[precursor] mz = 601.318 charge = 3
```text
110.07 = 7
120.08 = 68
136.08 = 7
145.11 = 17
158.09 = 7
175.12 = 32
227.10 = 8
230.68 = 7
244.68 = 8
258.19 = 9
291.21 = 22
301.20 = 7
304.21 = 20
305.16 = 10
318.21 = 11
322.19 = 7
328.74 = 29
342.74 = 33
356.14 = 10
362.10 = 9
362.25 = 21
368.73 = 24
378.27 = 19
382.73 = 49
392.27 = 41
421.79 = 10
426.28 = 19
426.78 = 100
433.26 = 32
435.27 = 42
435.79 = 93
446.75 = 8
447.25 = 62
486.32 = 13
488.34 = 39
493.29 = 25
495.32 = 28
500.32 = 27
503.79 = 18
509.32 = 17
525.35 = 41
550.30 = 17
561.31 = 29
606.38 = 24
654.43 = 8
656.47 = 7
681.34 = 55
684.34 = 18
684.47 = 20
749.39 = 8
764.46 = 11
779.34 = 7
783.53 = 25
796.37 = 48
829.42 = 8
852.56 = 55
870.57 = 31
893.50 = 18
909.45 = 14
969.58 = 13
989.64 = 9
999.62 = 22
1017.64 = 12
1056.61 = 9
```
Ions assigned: 175.12 (y1); 322.19 (y2); 435.27 (y3); 550.30 (y4); 681.34 (y5); 488.34 (b2); 244.68 (b2²⁺); 318.21 (b3²⁺); 764.46 (b4); 382.73 (b4²⁺); 893.50 (b5); 447.25 (b5²⁺); 503.79 (b6²⁺); 158.09 (y1-NH3); 305.16 (y2-NH3); 120.08 (imm(F)); 145.11 (whole tag)
Sequences that fit:
1. (itraq4)-AK(itraq4)FEELNMDLFR as its M+1 isotope, probability 90%
Molecular formula: C76[13C]6H129N19[15N]2O22S
Explained intensity: 31%
Observed mass: 1800.932 Da (M+1 peak)
Residues whose order the peaks leave open: A1-K2

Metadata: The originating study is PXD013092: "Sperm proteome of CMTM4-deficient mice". Sample origin: Mus musculus. Conditions of this sample: material: sperm; itraq mix: Cmtm4 knockout and wild type. Protein digestion was performed with trypsin. Data acquired on Q Exactive.